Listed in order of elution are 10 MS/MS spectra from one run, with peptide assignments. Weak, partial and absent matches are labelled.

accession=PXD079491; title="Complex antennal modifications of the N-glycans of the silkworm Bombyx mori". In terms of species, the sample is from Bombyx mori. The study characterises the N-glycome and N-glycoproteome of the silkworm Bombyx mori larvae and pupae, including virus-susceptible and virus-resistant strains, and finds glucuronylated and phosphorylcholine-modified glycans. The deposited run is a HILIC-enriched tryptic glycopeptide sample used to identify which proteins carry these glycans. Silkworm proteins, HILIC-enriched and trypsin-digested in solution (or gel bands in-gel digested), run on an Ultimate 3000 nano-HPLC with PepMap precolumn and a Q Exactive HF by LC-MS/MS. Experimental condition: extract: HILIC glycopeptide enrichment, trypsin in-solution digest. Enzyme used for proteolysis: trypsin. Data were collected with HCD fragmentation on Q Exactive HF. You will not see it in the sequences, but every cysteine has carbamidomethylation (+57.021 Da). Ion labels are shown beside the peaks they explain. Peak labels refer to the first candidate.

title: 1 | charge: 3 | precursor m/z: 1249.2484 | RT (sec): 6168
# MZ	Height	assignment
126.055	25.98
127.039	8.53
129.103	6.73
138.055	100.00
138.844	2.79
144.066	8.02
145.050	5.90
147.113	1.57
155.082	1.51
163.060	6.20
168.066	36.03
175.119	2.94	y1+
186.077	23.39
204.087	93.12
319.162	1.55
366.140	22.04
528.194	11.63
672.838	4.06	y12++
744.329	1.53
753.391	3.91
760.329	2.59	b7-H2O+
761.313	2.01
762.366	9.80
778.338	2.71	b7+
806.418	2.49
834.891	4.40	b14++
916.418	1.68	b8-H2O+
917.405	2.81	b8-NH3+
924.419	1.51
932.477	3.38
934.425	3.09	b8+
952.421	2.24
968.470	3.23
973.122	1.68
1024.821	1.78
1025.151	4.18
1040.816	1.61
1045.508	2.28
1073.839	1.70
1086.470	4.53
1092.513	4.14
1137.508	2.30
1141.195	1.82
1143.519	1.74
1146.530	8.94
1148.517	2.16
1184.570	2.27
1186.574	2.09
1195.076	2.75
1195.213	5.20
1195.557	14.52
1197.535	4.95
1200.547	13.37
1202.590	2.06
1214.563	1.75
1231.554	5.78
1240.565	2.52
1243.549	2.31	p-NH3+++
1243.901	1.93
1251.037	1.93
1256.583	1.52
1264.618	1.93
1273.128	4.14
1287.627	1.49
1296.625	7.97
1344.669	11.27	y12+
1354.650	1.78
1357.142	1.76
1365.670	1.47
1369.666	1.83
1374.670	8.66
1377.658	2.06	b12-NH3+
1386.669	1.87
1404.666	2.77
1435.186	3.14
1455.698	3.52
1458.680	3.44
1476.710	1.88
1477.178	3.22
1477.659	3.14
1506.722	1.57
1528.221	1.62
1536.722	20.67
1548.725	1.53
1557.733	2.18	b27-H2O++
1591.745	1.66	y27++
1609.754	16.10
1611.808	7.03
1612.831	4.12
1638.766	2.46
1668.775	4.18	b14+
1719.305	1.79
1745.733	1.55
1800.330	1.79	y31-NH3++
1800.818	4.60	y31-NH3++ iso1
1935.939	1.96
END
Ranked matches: {"EEFASDVRLIFSNCEVFNEDYSPVGRAGHNMR": "60%"}

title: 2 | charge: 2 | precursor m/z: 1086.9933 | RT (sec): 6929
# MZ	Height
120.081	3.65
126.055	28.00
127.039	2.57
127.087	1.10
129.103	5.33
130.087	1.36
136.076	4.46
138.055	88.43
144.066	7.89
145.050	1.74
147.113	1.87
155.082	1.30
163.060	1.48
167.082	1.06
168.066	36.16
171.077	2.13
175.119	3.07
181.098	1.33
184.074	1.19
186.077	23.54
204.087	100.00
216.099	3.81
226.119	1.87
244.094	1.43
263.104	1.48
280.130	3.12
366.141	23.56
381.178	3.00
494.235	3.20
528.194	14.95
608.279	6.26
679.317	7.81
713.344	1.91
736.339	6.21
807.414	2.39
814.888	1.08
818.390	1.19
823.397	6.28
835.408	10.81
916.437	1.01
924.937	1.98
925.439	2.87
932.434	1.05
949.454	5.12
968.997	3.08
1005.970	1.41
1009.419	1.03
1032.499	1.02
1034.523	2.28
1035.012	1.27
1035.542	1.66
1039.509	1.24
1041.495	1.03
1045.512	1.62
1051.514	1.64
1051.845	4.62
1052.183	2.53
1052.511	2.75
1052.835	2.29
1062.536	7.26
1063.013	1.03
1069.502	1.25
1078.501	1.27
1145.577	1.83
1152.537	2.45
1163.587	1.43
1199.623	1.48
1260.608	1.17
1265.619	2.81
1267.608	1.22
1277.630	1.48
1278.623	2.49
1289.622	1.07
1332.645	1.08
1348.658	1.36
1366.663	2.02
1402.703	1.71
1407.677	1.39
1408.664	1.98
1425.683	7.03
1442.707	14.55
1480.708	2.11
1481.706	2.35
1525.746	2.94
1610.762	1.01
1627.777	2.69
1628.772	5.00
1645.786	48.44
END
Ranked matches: no confident match

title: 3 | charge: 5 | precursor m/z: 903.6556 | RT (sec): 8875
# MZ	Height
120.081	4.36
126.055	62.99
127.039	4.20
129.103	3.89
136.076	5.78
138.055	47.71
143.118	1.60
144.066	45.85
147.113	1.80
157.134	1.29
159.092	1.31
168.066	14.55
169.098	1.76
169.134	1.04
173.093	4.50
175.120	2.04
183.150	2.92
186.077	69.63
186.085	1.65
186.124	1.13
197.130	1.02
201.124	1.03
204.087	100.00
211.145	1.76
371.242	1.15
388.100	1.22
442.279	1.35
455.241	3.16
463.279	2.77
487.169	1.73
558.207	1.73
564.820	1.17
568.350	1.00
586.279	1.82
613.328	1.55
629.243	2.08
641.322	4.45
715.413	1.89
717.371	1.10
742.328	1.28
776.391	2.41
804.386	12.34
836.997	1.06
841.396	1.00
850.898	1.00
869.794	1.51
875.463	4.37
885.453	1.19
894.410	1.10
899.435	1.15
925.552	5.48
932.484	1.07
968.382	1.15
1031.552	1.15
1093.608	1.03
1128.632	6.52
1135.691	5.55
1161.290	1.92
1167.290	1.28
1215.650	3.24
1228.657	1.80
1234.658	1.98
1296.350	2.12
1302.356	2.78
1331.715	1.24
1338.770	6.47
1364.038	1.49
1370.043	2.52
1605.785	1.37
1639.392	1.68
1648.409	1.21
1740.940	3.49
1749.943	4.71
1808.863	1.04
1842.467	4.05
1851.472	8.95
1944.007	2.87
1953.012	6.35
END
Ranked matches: no reliable match

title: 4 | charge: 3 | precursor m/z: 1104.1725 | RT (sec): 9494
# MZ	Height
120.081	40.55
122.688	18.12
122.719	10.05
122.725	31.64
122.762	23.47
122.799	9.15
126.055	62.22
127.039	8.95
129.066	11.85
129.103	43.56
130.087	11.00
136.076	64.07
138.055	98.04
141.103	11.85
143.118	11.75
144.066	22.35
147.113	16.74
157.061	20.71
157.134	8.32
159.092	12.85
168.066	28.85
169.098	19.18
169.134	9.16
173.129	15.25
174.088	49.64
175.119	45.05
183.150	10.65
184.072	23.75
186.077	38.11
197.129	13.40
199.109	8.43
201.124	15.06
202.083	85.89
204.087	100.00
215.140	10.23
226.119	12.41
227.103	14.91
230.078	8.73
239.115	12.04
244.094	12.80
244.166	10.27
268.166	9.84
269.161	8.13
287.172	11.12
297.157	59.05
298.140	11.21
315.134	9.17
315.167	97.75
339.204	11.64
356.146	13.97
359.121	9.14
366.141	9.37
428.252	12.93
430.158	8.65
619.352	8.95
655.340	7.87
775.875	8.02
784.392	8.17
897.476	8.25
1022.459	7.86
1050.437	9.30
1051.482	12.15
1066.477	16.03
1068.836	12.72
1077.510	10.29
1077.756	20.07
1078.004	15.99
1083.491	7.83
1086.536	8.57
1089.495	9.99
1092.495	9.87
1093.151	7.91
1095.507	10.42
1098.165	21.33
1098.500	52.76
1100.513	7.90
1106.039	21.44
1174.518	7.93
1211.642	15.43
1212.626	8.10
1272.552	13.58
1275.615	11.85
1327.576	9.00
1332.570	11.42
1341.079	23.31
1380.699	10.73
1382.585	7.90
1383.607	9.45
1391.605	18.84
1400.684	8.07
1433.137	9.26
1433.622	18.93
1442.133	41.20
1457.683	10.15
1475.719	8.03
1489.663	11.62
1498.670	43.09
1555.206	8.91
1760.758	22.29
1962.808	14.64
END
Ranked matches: unassigned

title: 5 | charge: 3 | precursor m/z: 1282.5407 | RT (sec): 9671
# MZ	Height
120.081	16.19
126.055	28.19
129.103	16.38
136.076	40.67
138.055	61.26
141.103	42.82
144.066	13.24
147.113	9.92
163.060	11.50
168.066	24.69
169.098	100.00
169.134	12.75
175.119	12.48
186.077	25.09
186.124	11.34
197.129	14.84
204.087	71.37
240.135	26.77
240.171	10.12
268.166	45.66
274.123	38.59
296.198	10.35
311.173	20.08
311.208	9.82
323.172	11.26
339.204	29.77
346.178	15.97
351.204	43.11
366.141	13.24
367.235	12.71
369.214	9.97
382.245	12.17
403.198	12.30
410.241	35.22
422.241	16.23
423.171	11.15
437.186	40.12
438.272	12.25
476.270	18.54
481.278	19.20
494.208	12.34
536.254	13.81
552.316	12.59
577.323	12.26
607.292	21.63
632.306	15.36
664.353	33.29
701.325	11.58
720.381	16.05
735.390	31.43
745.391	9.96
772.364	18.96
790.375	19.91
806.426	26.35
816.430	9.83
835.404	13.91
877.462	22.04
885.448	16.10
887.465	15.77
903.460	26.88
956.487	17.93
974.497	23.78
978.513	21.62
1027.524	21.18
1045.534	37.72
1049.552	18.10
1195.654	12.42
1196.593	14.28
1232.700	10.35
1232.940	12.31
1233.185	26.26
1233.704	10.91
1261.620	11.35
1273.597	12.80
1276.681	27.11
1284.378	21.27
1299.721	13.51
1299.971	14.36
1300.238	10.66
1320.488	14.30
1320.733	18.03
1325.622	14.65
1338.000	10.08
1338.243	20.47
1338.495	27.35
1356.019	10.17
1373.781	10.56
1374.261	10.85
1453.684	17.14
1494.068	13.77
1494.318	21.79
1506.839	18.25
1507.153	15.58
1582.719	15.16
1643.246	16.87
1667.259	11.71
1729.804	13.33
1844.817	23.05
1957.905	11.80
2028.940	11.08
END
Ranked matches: unidentified
Some peaks fit a peptide that may have been co-isolated: LCYVALDFEQEM[Oxidation]ATAAASTSLEK (2+), giving y1+ 147.113, b2+ 274.123, b3+ 437.186, y4+ 476.270, b4+ 536.254, y5+ 577.323, b5+ 607.292, y6+ 664.353, y7+ 735.390, y8+ 806.426, b7+ 835.404, y9+ 877.462, y10+ 978.513, y11+ 1049.552, y13+ 1325.622, y14+ 1453.684, y15+ 1582.719, y16+ 1729.804, y17+ 1844.817, y18+ 1957.905, y19+ 2028.940

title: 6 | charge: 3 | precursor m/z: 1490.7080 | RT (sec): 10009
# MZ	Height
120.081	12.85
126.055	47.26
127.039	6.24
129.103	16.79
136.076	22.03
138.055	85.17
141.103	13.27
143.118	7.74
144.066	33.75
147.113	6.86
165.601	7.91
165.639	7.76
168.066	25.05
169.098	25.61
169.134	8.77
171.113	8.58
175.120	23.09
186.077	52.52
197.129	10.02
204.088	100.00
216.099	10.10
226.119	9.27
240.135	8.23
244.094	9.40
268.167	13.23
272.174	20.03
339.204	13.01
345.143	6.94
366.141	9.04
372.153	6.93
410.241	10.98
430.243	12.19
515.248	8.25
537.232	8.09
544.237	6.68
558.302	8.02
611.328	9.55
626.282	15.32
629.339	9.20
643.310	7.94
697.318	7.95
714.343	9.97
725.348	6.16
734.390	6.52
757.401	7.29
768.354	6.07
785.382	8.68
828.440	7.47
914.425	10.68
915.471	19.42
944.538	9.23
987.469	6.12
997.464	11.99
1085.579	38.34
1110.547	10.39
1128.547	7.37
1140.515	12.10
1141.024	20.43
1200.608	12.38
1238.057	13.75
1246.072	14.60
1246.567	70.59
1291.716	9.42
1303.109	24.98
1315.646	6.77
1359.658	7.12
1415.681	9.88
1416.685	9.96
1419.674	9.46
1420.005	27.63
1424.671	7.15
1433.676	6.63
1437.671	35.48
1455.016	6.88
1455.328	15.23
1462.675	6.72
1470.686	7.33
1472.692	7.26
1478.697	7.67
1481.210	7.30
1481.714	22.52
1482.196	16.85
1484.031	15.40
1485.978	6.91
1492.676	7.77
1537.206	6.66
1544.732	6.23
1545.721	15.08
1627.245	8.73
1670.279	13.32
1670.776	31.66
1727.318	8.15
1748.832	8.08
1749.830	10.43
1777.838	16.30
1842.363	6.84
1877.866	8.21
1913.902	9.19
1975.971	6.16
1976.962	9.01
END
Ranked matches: no reliable match

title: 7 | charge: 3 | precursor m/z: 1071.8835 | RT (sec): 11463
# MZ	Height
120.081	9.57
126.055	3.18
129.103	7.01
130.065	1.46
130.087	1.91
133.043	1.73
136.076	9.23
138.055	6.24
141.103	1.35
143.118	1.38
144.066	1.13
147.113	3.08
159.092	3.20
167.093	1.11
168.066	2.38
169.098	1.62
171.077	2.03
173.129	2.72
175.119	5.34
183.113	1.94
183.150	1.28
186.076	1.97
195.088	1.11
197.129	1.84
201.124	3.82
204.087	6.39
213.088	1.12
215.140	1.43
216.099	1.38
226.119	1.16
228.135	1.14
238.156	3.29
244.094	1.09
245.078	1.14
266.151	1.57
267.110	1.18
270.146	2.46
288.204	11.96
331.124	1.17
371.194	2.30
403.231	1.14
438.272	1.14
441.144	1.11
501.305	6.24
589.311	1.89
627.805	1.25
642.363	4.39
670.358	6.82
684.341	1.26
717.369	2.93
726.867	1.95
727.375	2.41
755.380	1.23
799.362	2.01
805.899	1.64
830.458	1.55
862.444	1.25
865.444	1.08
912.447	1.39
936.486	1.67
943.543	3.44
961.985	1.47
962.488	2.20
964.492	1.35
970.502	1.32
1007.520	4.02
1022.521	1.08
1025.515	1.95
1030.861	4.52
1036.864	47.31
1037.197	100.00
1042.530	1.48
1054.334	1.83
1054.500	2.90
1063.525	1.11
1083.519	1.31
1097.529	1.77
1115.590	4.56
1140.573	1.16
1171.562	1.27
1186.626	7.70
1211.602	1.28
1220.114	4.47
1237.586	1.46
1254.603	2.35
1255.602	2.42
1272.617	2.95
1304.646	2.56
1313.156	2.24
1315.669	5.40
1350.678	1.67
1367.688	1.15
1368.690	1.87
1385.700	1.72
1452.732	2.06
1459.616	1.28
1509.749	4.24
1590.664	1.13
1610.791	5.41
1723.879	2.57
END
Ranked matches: unknown

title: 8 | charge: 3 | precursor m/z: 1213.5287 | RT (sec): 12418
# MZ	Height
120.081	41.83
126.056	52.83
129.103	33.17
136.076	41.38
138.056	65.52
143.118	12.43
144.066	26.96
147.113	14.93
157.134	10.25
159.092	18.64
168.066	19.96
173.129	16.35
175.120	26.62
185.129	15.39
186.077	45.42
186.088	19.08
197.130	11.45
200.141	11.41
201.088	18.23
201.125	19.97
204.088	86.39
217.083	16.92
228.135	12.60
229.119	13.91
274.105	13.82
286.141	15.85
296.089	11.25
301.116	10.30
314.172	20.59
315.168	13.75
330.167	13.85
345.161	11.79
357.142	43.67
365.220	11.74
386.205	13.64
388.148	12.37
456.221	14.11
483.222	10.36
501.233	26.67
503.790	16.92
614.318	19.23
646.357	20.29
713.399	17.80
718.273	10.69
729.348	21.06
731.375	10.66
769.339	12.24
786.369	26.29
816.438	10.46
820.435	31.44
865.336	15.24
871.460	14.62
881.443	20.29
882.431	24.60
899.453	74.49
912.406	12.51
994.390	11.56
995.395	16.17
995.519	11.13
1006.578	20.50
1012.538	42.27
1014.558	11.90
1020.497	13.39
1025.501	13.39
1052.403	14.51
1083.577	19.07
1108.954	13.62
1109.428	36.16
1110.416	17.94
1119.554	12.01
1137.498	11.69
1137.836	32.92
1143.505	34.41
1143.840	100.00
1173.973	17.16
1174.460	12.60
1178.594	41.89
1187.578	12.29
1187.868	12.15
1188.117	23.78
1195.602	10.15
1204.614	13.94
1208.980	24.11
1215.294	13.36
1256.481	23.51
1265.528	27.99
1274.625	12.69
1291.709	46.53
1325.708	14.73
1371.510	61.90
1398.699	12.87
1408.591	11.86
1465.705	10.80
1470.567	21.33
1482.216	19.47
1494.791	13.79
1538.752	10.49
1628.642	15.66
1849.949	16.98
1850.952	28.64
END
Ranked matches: no peptide assigned

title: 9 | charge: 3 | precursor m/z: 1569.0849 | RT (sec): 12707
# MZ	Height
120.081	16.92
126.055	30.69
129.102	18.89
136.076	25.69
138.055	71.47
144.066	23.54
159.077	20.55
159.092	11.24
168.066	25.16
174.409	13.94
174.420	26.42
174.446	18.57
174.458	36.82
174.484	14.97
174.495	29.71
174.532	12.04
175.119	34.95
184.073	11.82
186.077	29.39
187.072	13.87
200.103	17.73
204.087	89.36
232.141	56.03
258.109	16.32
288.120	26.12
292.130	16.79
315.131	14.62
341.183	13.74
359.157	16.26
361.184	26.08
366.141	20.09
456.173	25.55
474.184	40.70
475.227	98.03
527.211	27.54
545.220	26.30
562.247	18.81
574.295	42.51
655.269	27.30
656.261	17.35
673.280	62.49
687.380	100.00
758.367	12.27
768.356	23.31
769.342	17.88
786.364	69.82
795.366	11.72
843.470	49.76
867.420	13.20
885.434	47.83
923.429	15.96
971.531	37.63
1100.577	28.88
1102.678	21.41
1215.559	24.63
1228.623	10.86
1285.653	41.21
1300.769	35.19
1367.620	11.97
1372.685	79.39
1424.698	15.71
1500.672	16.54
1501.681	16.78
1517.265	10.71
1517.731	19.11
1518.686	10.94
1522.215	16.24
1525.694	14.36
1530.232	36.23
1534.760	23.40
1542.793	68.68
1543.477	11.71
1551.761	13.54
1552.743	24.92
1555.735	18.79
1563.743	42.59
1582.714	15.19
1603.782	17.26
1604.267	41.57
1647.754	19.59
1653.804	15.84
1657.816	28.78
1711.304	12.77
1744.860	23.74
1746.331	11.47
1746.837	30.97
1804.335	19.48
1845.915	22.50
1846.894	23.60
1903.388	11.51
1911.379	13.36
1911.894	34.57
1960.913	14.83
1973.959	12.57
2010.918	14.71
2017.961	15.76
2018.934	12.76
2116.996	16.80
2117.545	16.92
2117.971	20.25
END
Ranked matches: unidentified

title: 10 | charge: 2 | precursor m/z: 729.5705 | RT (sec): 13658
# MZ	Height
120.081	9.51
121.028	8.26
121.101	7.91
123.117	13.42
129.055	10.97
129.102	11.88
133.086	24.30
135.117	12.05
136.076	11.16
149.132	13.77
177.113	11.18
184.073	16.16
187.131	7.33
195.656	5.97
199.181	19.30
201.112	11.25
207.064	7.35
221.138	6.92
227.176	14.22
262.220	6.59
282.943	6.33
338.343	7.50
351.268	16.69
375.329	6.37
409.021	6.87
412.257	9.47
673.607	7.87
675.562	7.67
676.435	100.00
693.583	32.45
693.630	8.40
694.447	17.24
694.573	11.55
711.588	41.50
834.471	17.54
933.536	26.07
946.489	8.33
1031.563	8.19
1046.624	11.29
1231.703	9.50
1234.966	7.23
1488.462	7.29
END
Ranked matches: unidentified